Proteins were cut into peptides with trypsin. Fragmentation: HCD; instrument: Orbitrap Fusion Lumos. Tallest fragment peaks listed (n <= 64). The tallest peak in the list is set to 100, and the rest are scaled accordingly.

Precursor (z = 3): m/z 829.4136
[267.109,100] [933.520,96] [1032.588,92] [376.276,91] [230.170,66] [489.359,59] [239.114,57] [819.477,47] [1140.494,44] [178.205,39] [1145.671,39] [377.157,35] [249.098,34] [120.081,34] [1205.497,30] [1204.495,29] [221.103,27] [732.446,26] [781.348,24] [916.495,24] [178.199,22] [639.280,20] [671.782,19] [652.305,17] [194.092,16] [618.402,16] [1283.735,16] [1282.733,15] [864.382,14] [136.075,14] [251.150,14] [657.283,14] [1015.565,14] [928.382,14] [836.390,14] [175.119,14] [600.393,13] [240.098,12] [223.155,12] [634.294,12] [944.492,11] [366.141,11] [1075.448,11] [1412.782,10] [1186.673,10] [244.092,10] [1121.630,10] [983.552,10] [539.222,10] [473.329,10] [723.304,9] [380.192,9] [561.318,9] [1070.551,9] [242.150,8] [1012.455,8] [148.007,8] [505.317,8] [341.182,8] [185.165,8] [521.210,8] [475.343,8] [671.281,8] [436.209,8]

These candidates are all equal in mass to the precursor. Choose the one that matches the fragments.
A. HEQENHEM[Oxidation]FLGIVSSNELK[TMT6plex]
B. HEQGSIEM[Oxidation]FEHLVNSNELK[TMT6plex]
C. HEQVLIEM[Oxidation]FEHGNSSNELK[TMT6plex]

HEQGSIEM[Oxidation]FEHLVNSNELK[TMT6plex] (B). Tally of matched b and y ions: 6 for A, 17 for B and 6 for C.

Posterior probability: 0.99
Fragment matches: 120.081 -> immonium F, 223.155 -> HL-CO internal, 230.170 -> intact tag, 239.114 -> a2, 244.092 -> NE internal, 249.098 -> b2-H2O, 251.150 -> HL internal, 267.109 -> b2, 376.276 -> y1, 377.157 -> b3-H2O, 380.192 -> EHL internal, 489.359 -> y2, 521.210 -> b5-H2O, 539.222 -> b5, 600.393 -> y3-H2O, 618.402 -> y3, 634.294 -> b6-H2O, 652.305 -> b6, 671.281 -> b11²⁺, 732.446 -> y4, 781.348 -> b7, 819.477 -> y5, 864.382 -> b8-CH4SO, 916.495 -> y6-NH3, 928.382 -> b8, 933.520 -> y6, 1015.565 -> y7-NH3, 1032.588 -> y7, 1075.448 -> b9, 1140.494 -> b10-CH4SO, 1145.671 -> y8, 1204.495 -> b10, 1205.497 -> b10+i, 1282.733 -> y9, 1283.735 -> y9+i